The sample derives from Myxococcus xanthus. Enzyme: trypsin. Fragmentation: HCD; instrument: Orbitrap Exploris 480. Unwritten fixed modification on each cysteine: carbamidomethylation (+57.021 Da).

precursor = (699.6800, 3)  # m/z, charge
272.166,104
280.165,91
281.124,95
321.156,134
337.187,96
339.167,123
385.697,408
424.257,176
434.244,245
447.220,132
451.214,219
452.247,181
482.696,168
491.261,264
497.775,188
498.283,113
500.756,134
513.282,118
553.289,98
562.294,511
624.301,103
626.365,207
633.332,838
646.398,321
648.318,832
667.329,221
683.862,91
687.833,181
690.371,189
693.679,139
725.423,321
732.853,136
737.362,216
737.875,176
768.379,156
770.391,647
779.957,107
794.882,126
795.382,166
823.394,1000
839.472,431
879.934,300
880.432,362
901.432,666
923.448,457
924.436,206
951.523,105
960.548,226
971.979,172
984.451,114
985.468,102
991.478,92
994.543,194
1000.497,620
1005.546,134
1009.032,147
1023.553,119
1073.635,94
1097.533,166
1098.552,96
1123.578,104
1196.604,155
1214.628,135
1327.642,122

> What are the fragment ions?
823.39: y16++
633.33: y7
648.32: y19+++
901.43: y9
770.39: y8
1000.50: y10
562.29: y6
923.45: y18++
385.70: y8++
880.43: y17++ 13C
879.93: y17++
491.26: y5
434.24: b5-H2O
667.33: y20+++
451.21: y9++
737.36: y14++
452.25: b5
687.83: y13++
424.26: a5
971.98: y19++
1097.53: b11
795.38: y15++ 13C
768.38: b15++
1196.60: b12
693.68: precursor-H2O+++
732.85: b14++
1214.63: y12
321.16: b4-H2O
500.76: y10++
794.88: y15++
339.17: b4
1327.64: b13
984.45: b10
624.30: b7
991.48: y20-H2O++

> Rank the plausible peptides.
PGPSLGDVCTLVMHAASASAR, confident